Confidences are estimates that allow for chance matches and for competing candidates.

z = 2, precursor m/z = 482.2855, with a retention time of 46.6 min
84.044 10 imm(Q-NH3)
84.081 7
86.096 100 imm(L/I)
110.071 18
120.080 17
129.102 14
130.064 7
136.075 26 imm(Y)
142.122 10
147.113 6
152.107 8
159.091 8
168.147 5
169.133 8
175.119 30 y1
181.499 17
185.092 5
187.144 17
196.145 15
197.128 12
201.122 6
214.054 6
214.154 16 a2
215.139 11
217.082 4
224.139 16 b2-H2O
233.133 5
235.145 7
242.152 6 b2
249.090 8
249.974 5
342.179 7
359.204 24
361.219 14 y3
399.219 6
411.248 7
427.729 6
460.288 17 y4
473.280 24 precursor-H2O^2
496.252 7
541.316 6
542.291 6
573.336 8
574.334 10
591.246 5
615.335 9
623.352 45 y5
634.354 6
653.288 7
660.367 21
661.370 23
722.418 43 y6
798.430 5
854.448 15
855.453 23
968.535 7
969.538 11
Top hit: QLVYVSVR [almost certain]
Formula: C44H74N12O12
Precursor error: +1.6 ppm
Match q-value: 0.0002
From protein: Uncharacterized protein (TGME49_240510, S8GFU2)
Residues: 563-570
Organism: Toxoplasma gondii
Neutral mass: 962.556 Da
Apparently also in the isolation window: LTM(ox)LLGHSTLPSR (3+, m/z 481.27): b2 (215.139); y3 (359.204); y5 (573.336); y6 (660.367); y8 (854.448)

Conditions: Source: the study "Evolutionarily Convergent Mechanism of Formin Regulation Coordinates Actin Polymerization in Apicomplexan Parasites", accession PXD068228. Sample species: Toxoplasma gondii ME49. The sample: strain: ME49; extract: in-gel tryptic digest. Enzyme used for proteolysis: trypsin. The spectra were recorded on Orbitrap Eclipse.